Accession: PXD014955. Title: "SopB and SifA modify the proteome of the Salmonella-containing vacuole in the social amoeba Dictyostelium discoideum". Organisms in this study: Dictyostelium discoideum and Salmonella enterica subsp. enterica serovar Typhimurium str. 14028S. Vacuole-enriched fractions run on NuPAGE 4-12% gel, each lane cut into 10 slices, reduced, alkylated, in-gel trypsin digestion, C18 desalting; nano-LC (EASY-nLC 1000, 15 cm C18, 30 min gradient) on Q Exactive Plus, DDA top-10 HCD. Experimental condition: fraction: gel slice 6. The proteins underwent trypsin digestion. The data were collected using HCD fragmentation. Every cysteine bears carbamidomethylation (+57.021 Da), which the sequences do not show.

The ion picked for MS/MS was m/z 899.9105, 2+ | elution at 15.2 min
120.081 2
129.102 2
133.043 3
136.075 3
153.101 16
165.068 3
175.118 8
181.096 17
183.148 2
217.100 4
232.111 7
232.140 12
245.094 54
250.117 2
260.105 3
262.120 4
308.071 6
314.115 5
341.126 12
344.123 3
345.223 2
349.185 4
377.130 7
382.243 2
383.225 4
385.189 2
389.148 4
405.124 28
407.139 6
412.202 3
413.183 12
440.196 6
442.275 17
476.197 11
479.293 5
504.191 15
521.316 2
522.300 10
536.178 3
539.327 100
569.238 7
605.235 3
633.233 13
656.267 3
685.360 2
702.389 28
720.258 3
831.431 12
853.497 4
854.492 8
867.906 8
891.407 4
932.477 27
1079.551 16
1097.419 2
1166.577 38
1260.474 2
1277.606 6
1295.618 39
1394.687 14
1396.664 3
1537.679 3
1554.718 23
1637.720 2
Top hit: PM[Oxidation]CVESFTEYPPLGR
Estimated probability: 99%
Also possible: none
PTMs: oxidation on M2; Elemental formula: C79H119N19O25S2; Monoisotopic mass: 1797.8066 Da; Error: -0.1 ppm; Bonds covered: 13 of 14; Precursor neutral mass: 1797.806 Da
Fragment matches: {"immonium F": 120.081, "immonium C(cam)": 133.043, "immonium Y": 136.075, "y1": 175.118, "b2-CH4SO": 181.096, "a2": 217.100, "internal CV-CO": 232.111, "y2": 232.140, "b2": 245.094, "internal CV": 260.105, "internal M[Oxidation]C": 308.071, "b3-CH4SO": 341.126, "y3": 345.223, "a3": 377.130, "internal CVE": 389.148, "b3": 405.124, "internal M[Oxidation]CV": 407.139, "b4-CH4SO": 440.196, "y4": 442.275, "a4": 476.197, "b4": 504.191, "y5-NH3": 522.300, "internal M[Oxidation]CVE": 536.178, "y5": 539.327, "b5-CH4SO": 569.238, "a5": 605.235, "b5": 633.233, "b6-CH4SO": 656.267, "y6-NH3": 685.360, "y6": 702.389, "b6": 720.258, "y7": 831.431, "p-CH4SO++": 867.906, "y8": 932.477, "y9": 1079.551, "b9": 1097.419, "y10": 1166.577, "b10": 1260.474, "y11-H2O": 1277.606, "y11": 1295.618, "y12": 1394.687, "y13-NH3": 1537.679, "y13": 1554.718}